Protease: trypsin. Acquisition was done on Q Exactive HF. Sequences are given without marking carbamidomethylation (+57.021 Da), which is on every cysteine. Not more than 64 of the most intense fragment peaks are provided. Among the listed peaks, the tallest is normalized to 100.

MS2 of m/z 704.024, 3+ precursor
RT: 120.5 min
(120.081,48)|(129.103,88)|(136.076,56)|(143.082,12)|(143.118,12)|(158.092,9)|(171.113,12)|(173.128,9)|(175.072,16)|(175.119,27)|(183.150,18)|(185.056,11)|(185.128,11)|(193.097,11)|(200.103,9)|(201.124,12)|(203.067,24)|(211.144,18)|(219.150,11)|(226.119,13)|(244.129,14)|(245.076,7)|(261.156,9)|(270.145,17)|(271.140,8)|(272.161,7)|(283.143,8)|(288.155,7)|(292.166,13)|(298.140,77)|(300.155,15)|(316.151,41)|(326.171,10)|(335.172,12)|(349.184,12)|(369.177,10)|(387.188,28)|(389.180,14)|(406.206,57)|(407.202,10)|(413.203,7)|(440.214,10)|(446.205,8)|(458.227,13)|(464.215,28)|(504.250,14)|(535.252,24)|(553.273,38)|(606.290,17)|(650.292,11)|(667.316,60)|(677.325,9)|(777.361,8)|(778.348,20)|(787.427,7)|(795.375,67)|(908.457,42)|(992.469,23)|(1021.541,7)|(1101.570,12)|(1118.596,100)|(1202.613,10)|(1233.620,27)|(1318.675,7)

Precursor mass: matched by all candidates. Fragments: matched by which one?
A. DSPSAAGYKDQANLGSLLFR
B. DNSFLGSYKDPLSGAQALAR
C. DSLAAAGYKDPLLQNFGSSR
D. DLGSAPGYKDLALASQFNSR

It's C: DSLAAAGYKDPLLQNFGSSR. Match counts for b and y ions: 2 for A, 1 for B, 16 for C and 1 for D.

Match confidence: near certain, 99%
Labelled peaks:
m/z 120.081: Imm-F
m/z 136.076: Imm-Y
m/z 143.082: internal AA
m/z 158.092: y1-NH3
m/z 173.128: internal SL-CO
m/z 175.072: a2
m/z 175.119: y1
m/z 183.150: internal PL-CO
m/z 185.056: b2-H2O
m/z 185.128: internal LA
m/z 200.103: internal AAG
m/z 201.124: internal SL
m/z 203.067: b2
m/z 211.144: internal PL
m/z 244.129: internal KD
m/z 271.140: internal AAAG
m/z 272.161: internal SLA
m/z 288.155: a3
m/z 292.166: internal YK
m/z 298.140: b3-H2O
m/z 316.151: b3
m/z 326.171: internal DPL
m/z 349.184: y3
m/z 369.177: b4-H2O
m/z 387.188: b4
m/z 389.180: y4-NH3
m/z 406.206: y4
m/z 440.214: b5-H2O
m/z 458.227: b5
m/z 464.215: internal GYKD
m/z 504.250: internal YKDP
m/z 553.273: y5
m/z 650.292: y6-NH3
m/z 667.316: y6
m/z 777.361: y7-H2O
m/z 778.348: y7-NH3
m/z 795.375: y7
m/z 908.457: y8
m/z 992.469: b10
m/z 1021.541: y9
m/z 1101.570: y10-NH3
m/z 1118.596: y10
m/z 1202.613: b12
m/z 1233.620: y11